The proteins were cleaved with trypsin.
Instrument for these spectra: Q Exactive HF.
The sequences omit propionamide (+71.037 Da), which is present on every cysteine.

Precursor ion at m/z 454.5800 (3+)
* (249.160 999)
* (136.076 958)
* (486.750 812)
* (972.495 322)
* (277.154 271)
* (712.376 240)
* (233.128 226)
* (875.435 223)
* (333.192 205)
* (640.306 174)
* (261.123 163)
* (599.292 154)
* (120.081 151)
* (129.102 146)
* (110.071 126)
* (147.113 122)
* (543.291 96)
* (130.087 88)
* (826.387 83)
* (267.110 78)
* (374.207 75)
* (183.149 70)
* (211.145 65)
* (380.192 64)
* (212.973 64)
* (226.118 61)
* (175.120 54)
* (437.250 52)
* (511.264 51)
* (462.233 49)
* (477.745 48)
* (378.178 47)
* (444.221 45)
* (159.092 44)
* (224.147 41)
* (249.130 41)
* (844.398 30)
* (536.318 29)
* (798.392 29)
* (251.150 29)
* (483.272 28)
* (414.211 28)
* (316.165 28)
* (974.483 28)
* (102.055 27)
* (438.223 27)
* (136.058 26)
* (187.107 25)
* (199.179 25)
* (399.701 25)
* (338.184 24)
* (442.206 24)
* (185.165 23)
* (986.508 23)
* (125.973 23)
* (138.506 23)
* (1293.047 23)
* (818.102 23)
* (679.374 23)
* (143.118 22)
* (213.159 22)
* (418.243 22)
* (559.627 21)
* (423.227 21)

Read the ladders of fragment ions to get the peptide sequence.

The 3+ precursor ion, m/z 454.5800, has neutral mass 1360.718 Da.

y ions: C-terminus first, starting mass water plus a proton (19.018):
y1 147.113: +128.095 = K
y2 333.192: +186.079 = W
y3 462.233: +129.041 = E
y4 599.292: +137.059 = H
y5 712.376: +113.084 = L/I
y6 875.435: +163.059 = Y
y7 972.495: +97.060 = P
Subtract the last y ion from the whole peptide (MH+): 389.23 = an unresolved gap

What the steps support is <gap 389.23>PYLHEWK; they leave the rest open. L is written for L/I.

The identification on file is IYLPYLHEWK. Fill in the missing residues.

389.23 Da is IYL, whose residues add up to 389.231.
The whole peptide comes to 1360.718 Da, against 1360.718 measured.

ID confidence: 99%
Peaks accounted for:
147.113 → y(1)
333.192 → y(2)
462.233 → y(3)
599.292 → y(4)
712.376 → y(5)
875.435 → y(6)
438.223 → y(6)²⁺
972.495 → y(7)
486.750 → y(7)²⁺
543.291 → y(8)²⁺
277.154 → b(2)
129.102 → y(1)-H2O
130.087 → y(1)-NH3
316.165 → y(2)-NH3
444.221 → y(3)-H2O
477.745 → y(7)-H2O²⁺
249.160 → a(2)
183.149 → int(LP-CO)
211.145 → int(LP)
233.128 → int(PY-CO)
251.150 → int(LH)
261.123 → int(PY)
267.110 → int(HE)
374.207 → int(YLP)
380.192 → int(LHE)
414.211 → int(YLH)
511.264 → int(PYLH)
640.306 → int(PYLHE)
826.387 → int(PYLHEW)
102.055 → immonium E
110.071 → immonium H
136.076 → immonium Y
159.092 → immonium W